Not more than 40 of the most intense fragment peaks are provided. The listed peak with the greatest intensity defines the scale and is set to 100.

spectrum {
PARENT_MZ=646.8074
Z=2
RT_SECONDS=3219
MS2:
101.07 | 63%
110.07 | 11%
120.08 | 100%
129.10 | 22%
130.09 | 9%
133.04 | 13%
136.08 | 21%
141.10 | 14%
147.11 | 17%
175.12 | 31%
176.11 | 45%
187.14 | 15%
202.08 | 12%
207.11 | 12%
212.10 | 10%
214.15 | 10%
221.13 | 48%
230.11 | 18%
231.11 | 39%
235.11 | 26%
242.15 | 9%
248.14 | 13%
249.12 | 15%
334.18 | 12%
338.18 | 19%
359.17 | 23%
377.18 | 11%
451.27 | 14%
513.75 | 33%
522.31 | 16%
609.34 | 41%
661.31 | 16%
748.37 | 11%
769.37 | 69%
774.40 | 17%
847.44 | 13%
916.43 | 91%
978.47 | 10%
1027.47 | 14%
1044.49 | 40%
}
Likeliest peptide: FTQFC[Carbamidomethyl]SALYR, secure, 99%
PTMs: carbamidomethylation on C5; Elemental formula: C59H85N15O16S; Share of listed intensity explained: 71%; Bond coverage: 8 of 9
Fragment annotation: 101.07: imm. Q, 120.08: imm. F, 133.04: imm. C(cam), 136.08: imm. Y, 175.12: y1, 212.10: int TQ-H2O, 221.13: a2, 230.11: int TQ, 231.11: b2-H2O, 249.12: b2, 338.18: y2, 359.17: b3-H2O, 377.18: b3, 451.27: y3, 513.75: y8-H2O^2, 522.31: y4, 609.34: y5, 769.37: y6, 916.43: y7, 1027.47: y8-NH3, 1044.49: y8

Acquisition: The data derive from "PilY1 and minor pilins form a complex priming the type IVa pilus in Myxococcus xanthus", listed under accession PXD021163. Biological source: Myxococcus xanthus DK 1622. The sample: strain: DK1622 derivative. Digestion: trypsin. Data were collected on Q Exactive.